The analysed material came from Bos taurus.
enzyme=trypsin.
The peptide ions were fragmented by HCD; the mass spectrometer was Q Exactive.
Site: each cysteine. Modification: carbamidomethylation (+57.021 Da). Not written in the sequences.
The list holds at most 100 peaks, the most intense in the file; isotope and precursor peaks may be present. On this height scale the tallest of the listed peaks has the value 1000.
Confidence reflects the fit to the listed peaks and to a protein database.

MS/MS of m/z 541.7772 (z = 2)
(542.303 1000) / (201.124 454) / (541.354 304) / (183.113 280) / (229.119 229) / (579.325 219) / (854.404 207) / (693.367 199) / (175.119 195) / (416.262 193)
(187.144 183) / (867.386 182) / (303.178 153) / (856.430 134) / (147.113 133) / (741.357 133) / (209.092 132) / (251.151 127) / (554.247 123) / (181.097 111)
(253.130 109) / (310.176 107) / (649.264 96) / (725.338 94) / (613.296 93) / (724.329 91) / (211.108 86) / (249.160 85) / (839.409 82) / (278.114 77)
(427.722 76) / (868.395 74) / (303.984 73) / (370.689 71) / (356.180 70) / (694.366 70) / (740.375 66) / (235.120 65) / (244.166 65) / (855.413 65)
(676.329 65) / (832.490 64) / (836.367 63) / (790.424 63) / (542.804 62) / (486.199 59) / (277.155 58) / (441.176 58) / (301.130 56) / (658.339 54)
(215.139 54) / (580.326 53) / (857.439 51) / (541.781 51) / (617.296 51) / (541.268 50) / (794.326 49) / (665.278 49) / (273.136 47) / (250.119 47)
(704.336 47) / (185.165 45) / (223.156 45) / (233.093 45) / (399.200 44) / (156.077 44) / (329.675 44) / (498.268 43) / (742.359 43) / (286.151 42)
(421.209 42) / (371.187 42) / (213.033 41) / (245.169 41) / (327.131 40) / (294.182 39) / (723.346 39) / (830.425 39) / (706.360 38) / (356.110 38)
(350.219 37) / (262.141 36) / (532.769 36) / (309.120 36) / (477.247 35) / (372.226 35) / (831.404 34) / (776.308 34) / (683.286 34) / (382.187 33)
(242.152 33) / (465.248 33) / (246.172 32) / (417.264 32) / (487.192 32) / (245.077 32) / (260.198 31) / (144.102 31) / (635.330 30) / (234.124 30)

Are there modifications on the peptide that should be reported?
The answer is no.

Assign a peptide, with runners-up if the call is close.
#1 DLLQDVHDK, 0.99

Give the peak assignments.
y1 (147.113), y2 (262.141), y3 (399.200), y4 (498.268), y5 (613.296), y6 (741.357), y7++ (427.722), b2 (229.119), y6-H2O (723.346), y6-NH3 (724.329), b2-H2O (211.108), a2 (201.124), parent-H2O++ (532.769), parent++ (541.781), y6 13C (742.359)

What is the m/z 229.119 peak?
Ion: b2. m/z: 229.119. Corresponds to the first 2 residues (DL), charge 1+.

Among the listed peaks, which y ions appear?
y1, y2, y3, y4, y5, y6 and y7.

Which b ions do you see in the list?
b2.